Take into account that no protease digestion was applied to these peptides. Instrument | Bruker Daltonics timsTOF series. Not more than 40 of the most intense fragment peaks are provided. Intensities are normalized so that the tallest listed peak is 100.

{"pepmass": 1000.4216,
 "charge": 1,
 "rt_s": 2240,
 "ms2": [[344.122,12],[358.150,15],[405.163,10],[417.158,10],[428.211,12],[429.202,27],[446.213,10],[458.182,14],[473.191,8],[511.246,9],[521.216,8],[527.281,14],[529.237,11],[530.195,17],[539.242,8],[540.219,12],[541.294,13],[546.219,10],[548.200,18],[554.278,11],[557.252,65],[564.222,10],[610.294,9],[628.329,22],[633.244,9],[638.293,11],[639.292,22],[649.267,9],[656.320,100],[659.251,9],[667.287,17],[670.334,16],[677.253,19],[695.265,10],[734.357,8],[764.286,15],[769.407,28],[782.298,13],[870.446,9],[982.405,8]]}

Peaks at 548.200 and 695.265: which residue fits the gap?
Peak-to-peak difference 147.065; matches phenylalanine (F), residue mass 147.068.

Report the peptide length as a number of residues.
Residue count: 9.

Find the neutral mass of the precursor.
999.414 Da, from (m/z − 1.00728) × 1.

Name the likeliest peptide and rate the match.
GEEMTFSSL
Confidence in the match: high, 99%

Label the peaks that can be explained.
530.20 [b5-H2O]; 548.20 [b5]; 554.28 [y5]; 667.29 [y6-H2O]; 677.25 [b6-H2O]; 695.27 [b6]; 764.29 [b7-H2O]; 782.30 [b7]; 982.41 [p-H2O]

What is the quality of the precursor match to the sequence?
Computed m/z 1000.4292, giving -7.6 ppm error.

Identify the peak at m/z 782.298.
Identity of m/z 782.298: b7 - the first 7 residues (GEEMTFS), charge 1+.